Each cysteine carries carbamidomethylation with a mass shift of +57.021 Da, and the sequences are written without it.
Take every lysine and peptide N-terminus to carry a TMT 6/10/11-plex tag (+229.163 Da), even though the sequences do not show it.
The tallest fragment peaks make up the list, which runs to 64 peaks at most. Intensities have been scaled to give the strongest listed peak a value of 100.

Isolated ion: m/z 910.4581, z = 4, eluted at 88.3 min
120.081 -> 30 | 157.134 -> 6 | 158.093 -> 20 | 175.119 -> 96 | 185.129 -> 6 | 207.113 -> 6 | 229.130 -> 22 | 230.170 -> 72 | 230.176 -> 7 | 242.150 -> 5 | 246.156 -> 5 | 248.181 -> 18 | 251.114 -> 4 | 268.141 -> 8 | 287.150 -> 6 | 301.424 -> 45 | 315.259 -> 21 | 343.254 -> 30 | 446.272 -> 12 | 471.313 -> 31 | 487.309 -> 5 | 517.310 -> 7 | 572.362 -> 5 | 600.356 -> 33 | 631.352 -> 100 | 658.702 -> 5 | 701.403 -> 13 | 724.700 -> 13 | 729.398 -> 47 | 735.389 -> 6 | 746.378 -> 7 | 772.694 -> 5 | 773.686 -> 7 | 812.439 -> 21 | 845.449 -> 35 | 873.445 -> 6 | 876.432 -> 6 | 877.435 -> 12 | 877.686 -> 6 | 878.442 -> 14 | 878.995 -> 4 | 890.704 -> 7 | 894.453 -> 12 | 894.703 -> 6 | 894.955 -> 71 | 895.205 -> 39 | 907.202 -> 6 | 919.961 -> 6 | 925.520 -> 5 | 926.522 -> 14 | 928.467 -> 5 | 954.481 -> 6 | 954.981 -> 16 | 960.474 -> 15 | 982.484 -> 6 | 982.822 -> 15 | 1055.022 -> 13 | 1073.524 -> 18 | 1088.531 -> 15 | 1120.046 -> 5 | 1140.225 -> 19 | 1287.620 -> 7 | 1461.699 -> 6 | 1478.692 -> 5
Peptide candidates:
1. LQEEM(ox)LQREEAESTLQSFRQDVDNASLAR: 99%
Formula: C148[13C]4H249N44[15N]O56S | Precursor error: +5.2 ppm | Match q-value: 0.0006 | Protein match: Vimentin (Vim, P20152) | Position in protein: 189-217
Ion assignments:
120.081 -> 30 <imm F> | 157.134 -> 6 <LA-CO internal> | 158.093 -> 20 <y1-NH3> | 175.119 -> 96 <y1> | 185.129 -> 6 <LA internal> | 207.113 -> 6 <unassigned> | 229.130 -> 22 <y2-NH3> | 230.170 -> 72 <whole tag> | 230.176 -> 7 <unassigned> | 242.150 -> 5 <LQ internal> | 246.156 -> 5 <y2> | 248.181 -> 18 <unassigned> | 251.114 -> 4 <unassigned> | 268.141 -> 8 <unassigned> | 287.150 -> 6 <unassigned> | 301.424 -> 45 <unassigned> | 315.259 -> 21 <a1> | 343.254 -> 30 <b1> | 446.272 -> 12 <y4> | 471.313 -> 31 <b2> | 487.309 -> 5 <unassigned> | 517.310 -> 7 <y5> | 572.362 -> 5 <a3> | 600.356 -> 33 <b3> | 631.352 -> 100 <y6> | 658.702 -> 5 <unassigned> | 701.403 -> 13 <a4> | 724.700 -> 13 <unassigned> | 729.398 -> 47 <b4> | 735.389 -> 6 <unassigned> | 746.378 -> 7 <y7> | 772.694 -> 5 <unassigned> | 773.686 -> 7 <unassigned> | 812.439 -> 21 <b5-CH4SO> | 845.449 -> 35 <y8> | 873.445 -> 6 <unassigned> | 876.432 -> 6 <b5> | 877.435 -> 12 <unassigned> | 877.686 -> 6 <unassigned> | 878.442 -> 14 <unassigned> | 878.995 -> 4 <unassigned> | 890.704 -> 7 <unassigned> | 894.453 -> 12 <precursor-CH4SO++++> | 894.703 -> 6 <precursor-CH4SO++++ iso1> | 894.955 -> 71 <unassigned> | 895.205 -> 39 <unassigned> | 907.202 -> 6 <unassigned> | 919.961 -> 6 <unassigned> | 925.520 -> 5 <b6-CH4SO> | 926.522 -> 14 <unassigned> | 928.467 -> 5 <unassigned> | 954.481 -> 6 <y17++> | 954.981 -> 16 <unassigned> | 960.474 -> 15 <y9> | 982.484 -> 6 <unassigned> | 982.822 -> 15 <unassigned> | 1055.022 -> 13 <unassigned> | 1073.524 -> 18 <unassigned> | 1088.531 -> 15 <y10> | 1120.046 -> 5 <unassigned> | 1140.225 -> 19 <unassigned> | 1287.620 -> 7 <unassigned> | 1461.699 -> 6 <y13-NH3> | 1478.692 -> 5 <unassigned>

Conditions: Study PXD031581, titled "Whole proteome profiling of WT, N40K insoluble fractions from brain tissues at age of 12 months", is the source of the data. Species: Mus musculus. Digested with trypsin. These are HCD spectra acquired on Q Exactive HF.